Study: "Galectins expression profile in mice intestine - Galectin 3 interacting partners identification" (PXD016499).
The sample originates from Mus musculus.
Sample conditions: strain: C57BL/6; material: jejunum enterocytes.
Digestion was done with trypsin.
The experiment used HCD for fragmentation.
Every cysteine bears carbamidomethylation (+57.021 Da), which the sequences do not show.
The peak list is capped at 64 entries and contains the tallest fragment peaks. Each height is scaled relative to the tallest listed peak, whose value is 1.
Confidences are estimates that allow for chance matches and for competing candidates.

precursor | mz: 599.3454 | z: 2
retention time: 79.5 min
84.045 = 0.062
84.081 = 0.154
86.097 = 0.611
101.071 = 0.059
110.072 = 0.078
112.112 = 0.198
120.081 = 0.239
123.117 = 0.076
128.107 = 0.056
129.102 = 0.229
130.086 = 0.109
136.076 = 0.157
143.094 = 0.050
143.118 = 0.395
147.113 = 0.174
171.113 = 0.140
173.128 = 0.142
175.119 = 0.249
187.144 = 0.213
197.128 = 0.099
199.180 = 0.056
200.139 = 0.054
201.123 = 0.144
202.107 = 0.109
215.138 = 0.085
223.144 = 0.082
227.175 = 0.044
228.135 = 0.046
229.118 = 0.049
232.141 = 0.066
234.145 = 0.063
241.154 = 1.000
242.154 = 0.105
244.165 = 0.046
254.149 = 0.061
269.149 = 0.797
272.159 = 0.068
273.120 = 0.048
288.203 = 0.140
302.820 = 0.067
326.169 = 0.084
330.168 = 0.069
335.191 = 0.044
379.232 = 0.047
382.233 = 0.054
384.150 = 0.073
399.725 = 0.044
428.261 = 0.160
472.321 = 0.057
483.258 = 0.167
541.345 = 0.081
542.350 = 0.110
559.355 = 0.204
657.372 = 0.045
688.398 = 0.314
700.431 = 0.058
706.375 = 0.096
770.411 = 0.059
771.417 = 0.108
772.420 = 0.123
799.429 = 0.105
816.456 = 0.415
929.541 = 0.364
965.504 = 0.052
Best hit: [Delta:H(2)C(2)]-ELLQESALIR (85%)
Share of listed intensity explained: 50% | Bond coverage: 7 of 9 | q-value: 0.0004 | Protein: Heat shock protein 75 kDa, mitochondrial (Trap1, Q9CQN1) | Residues: 405-414 | Organism: Mus musculus | Precursor neutral mass: 1196.676 Da
Peak labels:
84.045 = 0.062 immonium E-H2O
84.081 = 0.154 none
86.097 = 0.611 immonium L/I
101.071 = 0.059 immonium Q
110.072 = 0.078 none
112.112 = 0.198 none
120.081 = 0.239 none
123.117 = 0.076 none
128.107 = 0.056 none
129.102 = 0.229 none
130.086 = 0.109 none
136.076 = 0.157 none
143.094 = 0.050 none
143.118 = 0.395 none
147.113 = 0.174 none
171.113 = 0.140 none
173.128 = 0.142 none
175.119 = 0.249 y1+
187.144 = 0.213 none
197.128 = 0.099 none
199.180 = 0.056 internal-LL-CO
200.139 = 0.054 none
201.123 = 0.144 none
202.107 = 0.109 none
215.138 = 0.085 none
223.144 = 0.082 none
227.175 = 0.044 internal-LL
228.135 = 0.046 none
229.118 = 0.049 none
232.141 = 0.066 none
234.145 = 0.063 none
241.154 = 1.000 a2+
242.154 = 0.105 none
244.165 = 0.046 none
254.149 = 0.061 internal-SAL-H2O
269.149 = 0.797 b2+
272.159 = 0.068 internal-SAL
273.120 = 0.048 none
288.203 = 0.140 y2+
302.820 = 0.067 none
326.169 = 0.084 none
330.168 = 0.069 none
335.191 = 0.044 none
379.232 = 0.047 none
382.233 = 0.054 b3+
384.150 = 0.073 none
399.725 = 0.044 y7-H2O++
428.261 = 0.160 none
472.321 = 0.057 y4+
483.258 = 0.167 none
541.345 = 0.081 y5-H2O+
542.350 = 0.110 none
559.355 = 0.204 y5+
657.372 = 0.045 none
688.398 = 0.314 y6+
700.431 = 0.058 none
706.375 = 0.096 none
770.411 = 0.059 none
771.417 = 0.108 none
772.420 = 0.123 none
799.429 = 0.105 y7-NH3+
816.456 = 0.415 y7+
929.541 = 0.364 y8+
965.504 = 0.052 none